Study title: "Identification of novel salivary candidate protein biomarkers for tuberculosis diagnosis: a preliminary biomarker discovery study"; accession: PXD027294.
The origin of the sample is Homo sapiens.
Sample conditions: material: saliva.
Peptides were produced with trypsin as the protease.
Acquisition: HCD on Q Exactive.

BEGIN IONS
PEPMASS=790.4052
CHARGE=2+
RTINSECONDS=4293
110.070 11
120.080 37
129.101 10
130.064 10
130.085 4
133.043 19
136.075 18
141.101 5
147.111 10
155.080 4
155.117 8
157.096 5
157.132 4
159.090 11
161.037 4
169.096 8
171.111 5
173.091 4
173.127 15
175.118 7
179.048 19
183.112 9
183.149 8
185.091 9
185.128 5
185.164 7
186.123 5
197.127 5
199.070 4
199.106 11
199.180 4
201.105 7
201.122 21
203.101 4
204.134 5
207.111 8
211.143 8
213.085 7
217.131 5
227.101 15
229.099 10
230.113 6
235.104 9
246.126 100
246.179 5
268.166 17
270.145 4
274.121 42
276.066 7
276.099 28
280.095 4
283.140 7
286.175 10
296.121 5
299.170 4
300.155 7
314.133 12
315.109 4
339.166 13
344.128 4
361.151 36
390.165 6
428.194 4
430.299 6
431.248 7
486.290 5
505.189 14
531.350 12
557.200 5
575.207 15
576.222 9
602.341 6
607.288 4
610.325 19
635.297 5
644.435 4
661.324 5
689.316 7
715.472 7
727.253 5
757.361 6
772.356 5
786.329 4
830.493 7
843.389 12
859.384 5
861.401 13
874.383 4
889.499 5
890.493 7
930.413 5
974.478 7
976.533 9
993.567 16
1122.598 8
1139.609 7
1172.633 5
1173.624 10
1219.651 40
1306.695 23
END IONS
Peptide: C[Carbamidomethyl]LSPEYDALTALVK (near certain)
Formula: C70H114N16O23S
Theoretical neutral mass: 1578.7963 Da
Explained intensity: 45%
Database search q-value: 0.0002
Source protein: Di-N-acetylchitobiase (CTBS, Q01459)
Residues: 148-161
Annotated peaks: 129.10 y1-H2O, 130.09 y1-NH3, 133.04 a1, 136.08 Y immonium, 147.11 y1, 246.13 a2, 246.18 y2, 268.17 internal ALT-H2O, 274.12 b2, 286.18 internal ALT, 296.12 internal SPE-H2O, 300.16 internal DAL, 314.13 internal SPE, 361.15 b3, 390.17 internal PEY, 430.30 y4, 505.19 internal PEYD, 531.35 y5, 610.33 y11++, 644.44 y6, 715.47 y7, 830.49 y8, 976.53 y9-NH3, 993.57 y9, 1122.60 y10, 1219.65 y11, 1306.70 y12